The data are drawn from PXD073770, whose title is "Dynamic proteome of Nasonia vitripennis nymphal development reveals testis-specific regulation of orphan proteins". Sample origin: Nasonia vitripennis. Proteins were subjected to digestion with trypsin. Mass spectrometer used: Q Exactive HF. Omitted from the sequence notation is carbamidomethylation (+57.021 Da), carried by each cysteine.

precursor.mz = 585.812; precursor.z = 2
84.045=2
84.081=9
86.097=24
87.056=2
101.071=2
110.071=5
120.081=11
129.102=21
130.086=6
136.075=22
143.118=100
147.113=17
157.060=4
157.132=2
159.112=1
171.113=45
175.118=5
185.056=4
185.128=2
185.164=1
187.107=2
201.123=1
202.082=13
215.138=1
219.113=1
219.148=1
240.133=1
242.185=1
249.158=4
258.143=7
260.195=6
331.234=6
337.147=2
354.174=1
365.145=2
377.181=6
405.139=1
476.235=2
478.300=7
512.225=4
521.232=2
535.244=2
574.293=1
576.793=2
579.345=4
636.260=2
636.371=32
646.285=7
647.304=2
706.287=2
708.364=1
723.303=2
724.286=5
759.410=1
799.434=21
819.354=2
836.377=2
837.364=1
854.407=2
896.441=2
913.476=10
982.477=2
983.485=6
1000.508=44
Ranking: {"AVSNYGTFAIK": "99%"}
Modifications: none | Monoisotopic mass: 1169.6081 Da | Share of listed intensity explained: 85% | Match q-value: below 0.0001 | Organism: Nasonia vitripennis | Neutral mass: 1169.609 Da
Ion assignments: 84.081 is K-NH3 immonium | 86.097 is L/I immonium | 87.056 is N immonium | 120.081 is F immonium | 129.102 is y1-H2O | 130.086 is y1-NH3 | 136.075 is Y immonium | 143.118 is a2 | 147.113 is y1 | 157.132 is internal-AI-CO | 159.112 is internal-VS-CO | 171.113 is b2 | 185.128 is internal-AI | 187.107 is internal-VS | 202.082 is internal-SN | 219.113 is internal-FA | 240.133 is b3-H2O | 242.185 is y2-H2O | 258.143 is b3 | 260.195 is y2 | 331.234 is y3 | 354.174 is b4-H2O | 365.145 is internal-SNY | 377.181 is internal-GTFA | 478.300 is y4 | 535.244 is b5 | 579.345 is y5 | 636.371 is y6 | 799.434 is y7 | 896.441 is y8-NH3 | 913.476 is y8 | 983.485 is y9-NH3 | 1000.508 is y9